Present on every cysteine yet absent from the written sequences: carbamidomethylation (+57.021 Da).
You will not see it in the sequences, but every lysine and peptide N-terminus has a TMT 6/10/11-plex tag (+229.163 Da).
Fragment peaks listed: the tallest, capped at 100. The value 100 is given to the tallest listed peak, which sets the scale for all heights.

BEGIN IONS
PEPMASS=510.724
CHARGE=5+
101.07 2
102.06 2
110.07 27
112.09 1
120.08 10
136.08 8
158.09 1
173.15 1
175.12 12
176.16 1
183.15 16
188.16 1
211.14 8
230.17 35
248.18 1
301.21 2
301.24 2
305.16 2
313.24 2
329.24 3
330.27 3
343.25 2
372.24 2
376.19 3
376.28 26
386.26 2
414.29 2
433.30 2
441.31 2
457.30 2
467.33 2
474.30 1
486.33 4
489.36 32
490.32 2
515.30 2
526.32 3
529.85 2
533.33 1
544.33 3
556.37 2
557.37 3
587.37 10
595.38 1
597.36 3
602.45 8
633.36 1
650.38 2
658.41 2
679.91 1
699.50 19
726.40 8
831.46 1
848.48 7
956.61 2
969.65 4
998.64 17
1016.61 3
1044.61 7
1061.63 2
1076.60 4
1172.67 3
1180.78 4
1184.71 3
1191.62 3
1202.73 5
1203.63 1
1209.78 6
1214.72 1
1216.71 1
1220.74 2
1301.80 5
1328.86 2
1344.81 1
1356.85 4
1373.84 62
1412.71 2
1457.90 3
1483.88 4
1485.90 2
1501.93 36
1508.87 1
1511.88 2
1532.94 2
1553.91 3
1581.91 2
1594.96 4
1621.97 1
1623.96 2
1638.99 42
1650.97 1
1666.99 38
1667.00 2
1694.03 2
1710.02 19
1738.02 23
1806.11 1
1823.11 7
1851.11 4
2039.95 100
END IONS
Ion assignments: 1638.99 = a10, 1666.99 = b10, 230.17 = whole tag, 489.36 = y2, 110.07 = immonium H, 376.28 = y1, 1738.02 = b11, 1710.02 = a11, 699.50 = y4, 136.08 = immonium Y, 602.45 = y3, 848.48 = b5, 1044.61 = b7, 1823.11 = a12, 1851.11 = b12, 1016.61 = a7, 1172.67 = b8, 101.07 = immonium Q, 650.38 = b3, 633.36 = b3-NH3, 112.09 = immonium R-NH3, 831.46 = b5-NH3
Likeliest peptide: YTRPTPVQKHAIPIIK (99%)
Formula: C111[13C]12H204N27[15N]3O27; Intensity explained: 42%; Residues the ladder does not order: Y1-R3, P4-T5, P6-V7, K9-H10

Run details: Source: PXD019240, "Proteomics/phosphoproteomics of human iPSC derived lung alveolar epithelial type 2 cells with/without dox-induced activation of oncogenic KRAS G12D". Origin (species): Homo sapiens. Cleaved with trypsin. Data acquired on Q Exactive HF-X. Processing: isotope clusters collapsed and converted to charge 1; other peaks left as measured.